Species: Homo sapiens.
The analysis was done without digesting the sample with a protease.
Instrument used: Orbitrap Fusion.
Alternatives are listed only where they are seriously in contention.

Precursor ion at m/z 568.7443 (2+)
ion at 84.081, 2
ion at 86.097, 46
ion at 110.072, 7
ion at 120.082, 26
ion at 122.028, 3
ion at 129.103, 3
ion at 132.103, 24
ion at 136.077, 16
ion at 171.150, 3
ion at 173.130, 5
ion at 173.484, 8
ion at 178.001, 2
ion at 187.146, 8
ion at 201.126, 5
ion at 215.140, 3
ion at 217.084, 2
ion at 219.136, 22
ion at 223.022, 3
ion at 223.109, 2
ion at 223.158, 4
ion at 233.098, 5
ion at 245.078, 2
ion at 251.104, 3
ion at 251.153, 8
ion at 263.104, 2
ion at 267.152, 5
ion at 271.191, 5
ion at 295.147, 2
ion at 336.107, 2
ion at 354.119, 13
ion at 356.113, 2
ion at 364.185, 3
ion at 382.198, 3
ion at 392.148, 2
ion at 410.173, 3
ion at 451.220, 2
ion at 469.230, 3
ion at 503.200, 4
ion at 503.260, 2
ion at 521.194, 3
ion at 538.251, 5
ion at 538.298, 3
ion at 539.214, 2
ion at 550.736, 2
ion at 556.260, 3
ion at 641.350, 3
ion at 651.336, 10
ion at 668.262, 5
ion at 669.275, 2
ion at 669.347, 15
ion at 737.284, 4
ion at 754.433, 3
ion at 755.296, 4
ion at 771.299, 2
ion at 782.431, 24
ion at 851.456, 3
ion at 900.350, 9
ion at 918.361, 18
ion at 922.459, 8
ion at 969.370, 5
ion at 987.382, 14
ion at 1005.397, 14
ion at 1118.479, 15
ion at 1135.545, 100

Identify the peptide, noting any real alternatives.
#1 FFDEESYSL - 99%

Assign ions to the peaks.
86.097 [immonium L/I], 120.082 [immonium F], 132.103 [y1], 219.136 [y2], 918.361 [b7], 136.077 [immonium Y], 1005.397 [b8], 987.382 [b8-H2O], 900.350 [b7-H2O], 668.262 [b5], 201.126 [y2-H2O], 267.152 [a2], 755.296 [b6], 737.284 [b6-H2O], 382.198 [y3], 521.194 [internal FDEE], 251.104 [internal SY], 469.230 [y4], 410.173 [b3], 364.185 [y3-H2O], 295.147 [b2], 392.148 [internal FDE], 245.078 [internal DE], 263.104 [internal FD], 217.084 [internal ES], 539.214 [b4], 223.109 [internal SY-CO], 451.220 [y4-H2O]

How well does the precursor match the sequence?
Calculated m/z: 568.7428; error: +2.7 ppm.

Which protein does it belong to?
Translocon-associated protein subunit delta (SSR4, P51571), residues 106 to 114.

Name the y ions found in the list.
y1, y2, y3 and y4.

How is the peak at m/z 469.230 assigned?
m/z 469.230 is y4: the last 4 residues (SYSL), charge 1+.